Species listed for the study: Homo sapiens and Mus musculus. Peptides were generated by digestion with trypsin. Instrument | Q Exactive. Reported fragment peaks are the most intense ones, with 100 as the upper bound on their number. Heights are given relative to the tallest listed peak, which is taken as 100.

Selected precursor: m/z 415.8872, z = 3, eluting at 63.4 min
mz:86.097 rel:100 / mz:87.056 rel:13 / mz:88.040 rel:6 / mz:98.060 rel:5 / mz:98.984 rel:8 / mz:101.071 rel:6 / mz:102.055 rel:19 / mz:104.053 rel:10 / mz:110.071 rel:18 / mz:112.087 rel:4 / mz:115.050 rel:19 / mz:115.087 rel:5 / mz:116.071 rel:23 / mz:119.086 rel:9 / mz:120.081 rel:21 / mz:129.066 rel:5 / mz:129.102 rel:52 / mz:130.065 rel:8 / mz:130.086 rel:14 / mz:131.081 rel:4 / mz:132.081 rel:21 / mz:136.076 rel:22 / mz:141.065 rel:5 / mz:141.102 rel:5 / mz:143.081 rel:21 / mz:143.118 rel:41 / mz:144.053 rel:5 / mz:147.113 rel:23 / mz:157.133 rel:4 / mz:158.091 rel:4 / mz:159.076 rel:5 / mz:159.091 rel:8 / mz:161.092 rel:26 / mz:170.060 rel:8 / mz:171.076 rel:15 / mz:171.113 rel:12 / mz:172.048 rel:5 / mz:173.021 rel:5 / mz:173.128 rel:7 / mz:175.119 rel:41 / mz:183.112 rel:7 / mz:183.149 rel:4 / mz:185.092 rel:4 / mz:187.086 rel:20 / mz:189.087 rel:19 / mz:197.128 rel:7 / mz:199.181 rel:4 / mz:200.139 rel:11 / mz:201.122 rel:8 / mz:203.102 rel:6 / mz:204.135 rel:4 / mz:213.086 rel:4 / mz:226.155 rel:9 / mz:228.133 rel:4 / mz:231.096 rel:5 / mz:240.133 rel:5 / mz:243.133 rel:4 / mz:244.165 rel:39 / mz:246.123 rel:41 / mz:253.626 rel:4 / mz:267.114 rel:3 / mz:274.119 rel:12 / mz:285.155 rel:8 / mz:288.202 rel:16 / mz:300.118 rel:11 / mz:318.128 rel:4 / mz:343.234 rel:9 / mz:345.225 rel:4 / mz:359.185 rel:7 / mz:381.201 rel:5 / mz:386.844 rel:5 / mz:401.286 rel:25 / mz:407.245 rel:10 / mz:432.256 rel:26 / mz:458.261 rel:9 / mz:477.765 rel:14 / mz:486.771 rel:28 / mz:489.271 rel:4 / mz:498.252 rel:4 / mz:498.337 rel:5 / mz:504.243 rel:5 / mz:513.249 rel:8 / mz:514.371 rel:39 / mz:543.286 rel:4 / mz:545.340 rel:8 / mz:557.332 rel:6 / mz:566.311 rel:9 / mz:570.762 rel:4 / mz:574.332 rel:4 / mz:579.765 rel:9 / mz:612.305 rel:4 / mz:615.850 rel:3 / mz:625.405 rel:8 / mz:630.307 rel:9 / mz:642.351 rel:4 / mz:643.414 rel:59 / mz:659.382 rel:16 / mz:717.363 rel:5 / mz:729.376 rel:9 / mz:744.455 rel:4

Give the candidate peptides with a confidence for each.
SWGTEKVDVPK
Probability: 99%
Next best: nothing close

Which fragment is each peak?
147.113: y1, 244.165: y2, 343.234: y3, 458.261: y4, 557.332: y5, 486.771: y9^2, 274.119: b2, 129.102: y1-18, 130.086: y1-17, 226.155: y2-18, 477.765: y9-18^2, 246.123: a2, 88.040: immonium D, 102.055: immonium E, 159.091: immonium W
Another precursor seems to contribute: GLNISAVR (2+, m/z 415.25): 171.113: b2, 175.119: y1, 285.155: b3, 345.225: y3, 432.256: y4, 545.340: y5, 659.382: y6